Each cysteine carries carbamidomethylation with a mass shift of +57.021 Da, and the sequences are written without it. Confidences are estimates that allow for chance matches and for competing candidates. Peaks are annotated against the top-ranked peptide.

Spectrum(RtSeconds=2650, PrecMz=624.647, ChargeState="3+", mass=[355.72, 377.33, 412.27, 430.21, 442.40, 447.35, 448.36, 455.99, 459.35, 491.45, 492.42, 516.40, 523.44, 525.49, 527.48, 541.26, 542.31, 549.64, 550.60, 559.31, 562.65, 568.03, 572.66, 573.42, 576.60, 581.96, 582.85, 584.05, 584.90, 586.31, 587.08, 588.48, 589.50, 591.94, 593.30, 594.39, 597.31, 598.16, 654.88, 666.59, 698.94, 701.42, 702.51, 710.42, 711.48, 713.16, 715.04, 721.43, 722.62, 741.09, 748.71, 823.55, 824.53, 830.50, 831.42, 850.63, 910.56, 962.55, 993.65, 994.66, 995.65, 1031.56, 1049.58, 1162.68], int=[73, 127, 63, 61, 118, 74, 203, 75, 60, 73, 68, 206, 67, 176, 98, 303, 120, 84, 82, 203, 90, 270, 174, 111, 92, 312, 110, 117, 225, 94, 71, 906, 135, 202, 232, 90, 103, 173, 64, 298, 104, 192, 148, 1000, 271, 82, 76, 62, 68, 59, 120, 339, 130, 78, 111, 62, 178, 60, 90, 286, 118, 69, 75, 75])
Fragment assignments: {"y6²⁺": 355.72, "y3": 377.33, "y7²⁺": 412.27, "y4-H2O": 430.21, "b4": 442.40, "y4": 448.36, "y8²⁺": 455.99, "b9-H2O²⁺": 516.40, "b5-H2O": 523.44, "b9²⁺": 525.49, "b5": 541.26, "b5 13C": 542.31, "b10²⁺": 581.96, "y10²⁺": 586.31, "y11²⁺": 666.59, "b6": 701.42, "y6": 710.42, "y6 13C": 711.48, "b12²⁺": 713.16, "b13²⁺": 748.71, "y7": 823.55, "y7 13C": 824.53, "y8": 910.56, "b8": 962.55, "b9-H2O": 1031.56, "b9": 1049.58, "b10": 1162.68}
Top candidate: KIAEVCCTSIVYATEK [0.80] or KLAEVCCTSIVYATEK [0.20]
These differ only by I and L, which have the same mass.

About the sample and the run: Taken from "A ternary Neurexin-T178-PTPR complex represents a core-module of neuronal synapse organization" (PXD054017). The study's record names Mus musculus and Rattus norvegicus. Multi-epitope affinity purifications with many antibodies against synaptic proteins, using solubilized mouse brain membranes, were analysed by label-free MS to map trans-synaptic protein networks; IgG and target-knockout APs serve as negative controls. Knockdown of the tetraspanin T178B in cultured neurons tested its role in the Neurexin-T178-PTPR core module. Sample details: material: brain membrane fraction; treatment: affinity purification with anti-XKR6; method: Orbitrap Elite, CID top10. Enzyme: trypsin. Low-resolution MS/MS; allow 0.5 m/z on fragment masses.